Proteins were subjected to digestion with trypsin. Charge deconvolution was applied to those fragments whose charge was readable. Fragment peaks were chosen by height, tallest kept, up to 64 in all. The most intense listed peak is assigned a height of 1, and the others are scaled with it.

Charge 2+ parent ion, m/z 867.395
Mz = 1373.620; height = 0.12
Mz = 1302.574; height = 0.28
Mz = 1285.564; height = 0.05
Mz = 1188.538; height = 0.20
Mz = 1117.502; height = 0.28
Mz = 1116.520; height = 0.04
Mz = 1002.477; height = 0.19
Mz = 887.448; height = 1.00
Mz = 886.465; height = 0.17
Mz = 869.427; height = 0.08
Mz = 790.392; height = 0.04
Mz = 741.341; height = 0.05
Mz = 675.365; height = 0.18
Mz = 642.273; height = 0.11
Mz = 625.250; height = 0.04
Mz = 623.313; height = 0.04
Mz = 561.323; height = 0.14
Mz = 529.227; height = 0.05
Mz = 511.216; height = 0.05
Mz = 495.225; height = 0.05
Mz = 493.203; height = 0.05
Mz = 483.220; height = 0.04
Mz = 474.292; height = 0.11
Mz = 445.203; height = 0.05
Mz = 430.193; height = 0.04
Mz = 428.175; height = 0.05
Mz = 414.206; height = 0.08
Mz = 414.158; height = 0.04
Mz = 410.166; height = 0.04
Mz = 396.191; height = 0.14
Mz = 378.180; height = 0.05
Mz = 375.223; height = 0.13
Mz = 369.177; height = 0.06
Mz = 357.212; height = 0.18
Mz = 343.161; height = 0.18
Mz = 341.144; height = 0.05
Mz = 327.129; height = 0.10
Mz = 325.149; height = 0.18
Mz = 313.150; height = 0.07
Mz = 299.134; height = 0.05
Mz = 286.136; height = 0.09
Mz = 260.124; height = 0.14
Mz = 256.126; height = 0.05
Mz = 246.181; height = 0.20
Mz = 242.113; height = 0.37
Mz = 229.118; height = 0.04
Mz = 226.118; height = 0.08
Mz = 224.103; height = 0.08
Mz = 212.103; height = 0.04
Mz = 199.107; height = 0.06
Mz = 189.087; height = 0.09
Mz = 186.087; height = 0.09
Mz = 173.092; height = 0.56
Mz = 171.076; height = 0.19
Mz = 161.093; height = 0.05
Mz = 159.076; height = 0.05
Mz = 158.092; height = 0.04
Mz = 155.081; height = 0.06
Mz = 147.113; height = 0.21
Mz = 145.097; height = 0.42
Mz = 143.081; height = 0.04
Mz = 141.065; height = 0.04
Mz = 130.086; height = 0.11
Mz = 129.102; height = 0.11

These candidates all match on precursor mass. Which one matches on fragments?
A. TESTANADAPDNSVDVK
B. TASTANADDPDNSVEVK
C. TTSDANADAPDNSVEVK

B

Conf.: 99%
Fragment annotation: 147.113 (y1), 246.181 (y2), 375.223 (y3), 474.292 (y4), 561.323 (y5), 675.365 (y6), 790.392 (y7), 887.448 (y8), 1002.477 (y9), 1117.502 (y10), 1188.538 (y11), 1302.574 (y12), 1373.620 (y13), 173.092 (b2), 260.124 (b3), 129.102 (y1-18), 130.086 (y1-17), 357.212 (y3-18), 869.427 (y8-18), 1285.564 (y12-17), 155.081 (b2-18), 242.113 (b3-18), 343.161 (b4-18), 529.227 (b6-17), 145.097 (a2), 141.065 (AS-18 internal), 158.092 (AN-28 internal), 159.076 (AS internal), 161.093 (ST-28 internal), 171.076 (ST-18 internal), 186.087 (AN internal), 189.087 (ST internal), 229.118 (VE internal), 327.129 (PDN internal), 430.193 (NSVE internal), 642.273 (PDNSVE internal)